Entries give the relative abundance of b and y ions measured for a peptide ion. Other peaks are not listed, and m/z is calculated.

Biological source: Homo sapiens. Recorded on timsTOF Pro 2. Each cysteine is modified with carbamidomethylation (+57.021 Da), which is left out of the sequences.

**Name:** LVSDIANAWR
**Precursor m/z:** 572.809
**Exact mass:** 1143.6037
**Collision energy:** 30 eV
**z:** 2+
#Mass	height	Ion
213.160	0.01	b2
300.192	0.02	b3
361.198	0.02	y2
415.219	0.04	b4
432.235	0.02	y3
528.303	0.01	b5
546.278	0.08	y4
599.340	0.01	b6
617.315	0.16	y5
713.383	0.01	b7
730.399	0.19	y6
784.420	0.02	b8
845.426	0.12	y7
932.458	1.00	y8
970.499	0.01	b9
1031.527	0.06	y9
END

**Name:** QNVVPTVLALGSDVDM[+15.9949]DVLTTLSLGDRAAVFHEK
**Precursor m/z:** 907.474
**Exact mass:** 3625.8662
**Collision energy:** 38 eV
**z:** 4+
#Mass	height	Ion
441.246	0.70	b4
639.346	0.32	b6
659.351	0.45	y5
738.414	1.00	b7
801.425	0.30	y7
822.939	0.70	y15^2+
851.499	0.85	b8
879.481	0.66	y16^2+
922.536	0.66	b9
929.015	0.58	y17^2+
957.526	0.10	y8
986.529	0.68	y18^2+
1035.620	0.56	b10
1117.560	0.43	y20^2+
1167.094	0.91	y21^2+
1179.673	0.10	b12
1224.607	0.66	y22^2+
1268.123	0.48	y23^2+
1294.700	0.23	b13
1296.634	0.34	y24^2+
1353.176	0.81	y25^2+
1388.695	0.13	y26^2+
1445.237	0.24	y27^2+
END

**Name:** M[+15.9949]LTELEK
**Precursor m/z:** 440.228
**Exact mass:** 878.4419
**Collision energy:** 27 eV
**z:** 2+
#Mass	height	Ion
276.155	0.47	y2
389.239	0.65	y3
491.217	0.84	b4
518.282	0.52	y4
619.330	1.00	y5
732.414	0.52	y6
END

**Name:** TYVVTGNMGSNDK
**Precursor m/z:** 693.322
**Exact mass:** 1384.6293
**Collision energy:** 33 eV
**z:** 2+
#Mass	height	Ion
364.187	0.94	b3
376.183	0.66	y3
463.215	0.66	y4
463.255	0.79	b4
520.236	1.00	y5
564.303	0.41	b5
651.277	0.80	y6
765.320	0.34	y7
822.341	0.76	y8
866.408	0.57	b8
923.389	0.65	y9
1022.457	0.40	y10
1121.526	0.77	y11
END

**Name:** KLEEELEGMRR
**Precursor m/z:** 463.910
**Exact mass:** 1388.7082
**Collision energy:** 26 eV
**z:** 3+
#Mass	height	Ion
445.729	0.13	y7^2+
500.271	0.13	b4
510.251	0.24	y8^2+
574.772	0.43	y9^2+
608.306	0.10	b10^2+
629.314	0.15	b5
631.314	1.00	y10^2+
648.325	0.11	y5
742.398	0.11	b6
761.409	0.14	y6
871.441	0.11	b7
1019.494	0.05	y8
END

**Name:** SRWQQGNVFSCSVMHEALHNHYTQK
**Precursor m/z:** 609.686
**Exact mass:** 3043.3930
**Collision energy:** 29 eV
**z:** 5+
#Mass	height	Ion
279.643	0.52	b4^2+
343.672	0.46	b5^2+
372.183	0.33	b6^2+
376.219	0.27	y3
430.220	0.75	b3
464.225	0.32	y7^2+
478.738	0.24	b8^2+
520.767	0.31	y8^2+
539.282	0.18	y4
558.278	0.65	b4
620.807	0.38	y10^2+
676.341	0.42	y5
686.337	0.44	b5
689.337	0.53	y11^2+
719.320	0.28	b12^2+
743.358	0.84	b6
754.857	0.25	y12^2+
790.384	0.26	y6
804.391	0.36	y13^2+
834.375	0.28	b14^2+
847.907	0.72	y14^2+
857.401	0.70	b7
902.904	0.31	b15^2+
927.443	0.13	y7
927.922	1.00	y15^2+
956.470	0.31	b8
971.438	0.37	y16^2+
1040.527	0.22	y8
1044.973	0.25	y17^2+
1103.538	0.25	b9
1111.564	0.14	y9
1240.607	0.05	y10
END